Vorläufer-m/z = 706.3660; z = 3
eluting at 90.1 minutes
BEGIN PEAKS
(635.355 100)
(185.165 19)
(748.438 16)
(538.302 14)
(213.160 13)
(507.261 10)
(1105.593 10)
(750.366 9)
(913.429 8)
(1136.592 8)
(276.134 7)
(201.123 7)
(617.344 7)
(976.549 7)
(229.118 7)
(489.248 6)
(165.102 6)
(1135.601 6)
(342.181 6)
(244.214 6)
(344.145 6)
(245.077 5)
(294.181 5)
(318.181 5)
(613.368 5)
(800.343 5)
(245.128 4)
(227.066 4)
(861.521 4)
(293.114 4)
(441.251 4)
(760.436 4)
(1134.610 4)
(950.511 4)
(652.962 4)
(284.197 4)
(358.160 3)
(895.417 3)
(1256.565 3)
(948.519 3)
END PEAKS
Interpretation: IVASSYEYVEDILPPFFK
Confidence in the match: 99%
Could also be: n/a
Formula: C103H149N19O29 | Theoretical neutral mass: 2116.0769 Da | Mass error: -0.3 ppm | Intensity explained: 78% | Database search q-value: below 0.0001 | Organism: Entamoeba histolytica | Measured neutral mass: 2116.076 Da | Residues whose order the peaks leave open: I1-V2, S4-E7, F17-K18
Fragment matches:
BEGIN PEAKS
(635.355 100) = y5
(185.165 19) = a2
(748.438 16) = y6
(538.302 14) = y4
(213.160 13) = b2
(507.261 10) = n/a
(1105.593 10) = y9
(750.366 9) = b7
(913.429 8) = b8
(1136.592 8) = n/a
(276.134 7) = n/a
(201.123 7) = int VE-CO
(617.344 7) = n/a
(976.549 7) = y8
(229.118 7) = int VE
(489.248 6) = int PPFF
(165.102 6) = n/a
(1135.601 6) = n/a
(342.181 6) = int PPF
(244.214 6) = n/a
(344.145 6) = int VED
(245.077 5) = int ED
(294.181 5) = y2
(318.181 5) = y5++
(613.368 5) = n/a
(800.343 5) = n/a
(245.128 4) = int PF
(227.066 4) = int ED-H2O
(861.521 4) = y7
(293.114 4) = int YE
(441.251 4) = y3
(760.436 4) = n/a
(1134.610 4) = n/a
(950.511 4) = n/a
(652.962 4) = n/a
(284.197 4) = b3
(358.160 3) = int EDI
(895.417 3) = b8-H2O
(1256.565 3) = b11
(948.519 3) = n/a
END PEAKS

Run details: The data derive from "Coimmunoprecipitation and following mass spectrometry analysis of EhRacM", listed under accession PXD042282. The sample was taken from Entamoeba histolytica HM-1:IMSS. Experimental condition: strain: HM-1:IMSS; material: trophozoites; genotype: empty vector (pEhEx-HA mock); treatment: DSP crosslinking; medium: BIS medium; extract: anti-HA co-immunoprecipitation eluate. The proteins had been digested by trypsin. Spectrometer: Orbitrap Fusion Lumos.